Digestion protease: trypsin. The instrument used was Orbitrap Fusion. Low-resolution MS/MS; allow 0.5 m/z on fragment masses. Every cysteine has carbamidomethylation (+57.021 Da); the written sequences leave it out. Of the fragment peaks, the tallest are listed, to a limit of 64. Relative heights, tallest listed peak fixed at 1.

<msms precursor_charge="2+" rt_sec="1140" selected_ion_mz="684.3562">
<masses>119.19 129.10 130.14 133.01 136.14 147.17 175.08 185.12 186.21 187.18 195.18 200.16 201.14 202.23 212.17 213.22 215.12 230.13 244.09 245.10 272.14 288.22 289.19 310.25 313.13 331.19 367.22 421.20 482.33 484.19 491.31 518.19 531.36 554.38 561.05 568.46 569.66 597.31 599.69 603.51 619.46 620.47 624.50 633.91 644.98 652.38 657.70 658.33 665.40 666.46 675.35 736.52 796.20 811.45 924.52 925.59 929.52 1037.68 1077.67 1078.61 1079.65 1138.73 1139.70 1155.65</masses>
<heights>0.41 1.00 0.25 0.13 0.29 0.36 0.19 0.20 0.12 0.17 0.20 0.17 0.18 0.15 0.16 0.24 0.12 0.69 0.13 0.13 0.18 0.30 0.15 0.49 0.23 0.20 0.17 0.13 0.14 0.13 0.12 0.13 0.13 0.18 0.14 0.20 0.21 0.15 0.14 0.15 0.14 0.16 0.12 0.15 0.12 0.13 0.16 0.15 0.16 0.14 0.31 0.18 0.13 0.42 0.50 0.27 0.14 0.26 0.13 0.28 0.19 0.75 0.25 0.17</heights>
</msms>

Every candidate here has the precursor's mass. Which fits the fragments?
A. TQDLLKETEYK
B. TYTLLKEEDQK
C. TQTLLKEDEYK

Answer: C, TQTLLKEDEYK.

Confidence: secure, 99%
Matched peaks: y1-H2O = 129.10 | Imm-Y = 136.14 | y1 = 147.17 | b2-H2O = 212.17 | b2-NH3 = 213.22 | b2 = 230.13 | y2 = 310.25 | b3-H2O = 313.13 | b3 = 331.19 | y4 = 554.38 | y10++ = 633.91 | precursor-H2O++ = 675.35 | y6 = 811.45 | y7 = 924.52 | y7 13C = 925.59 | b8 = 929.52 | y8 = 1037.68 | y9 = 1138.73 | y9 13C = 1139.70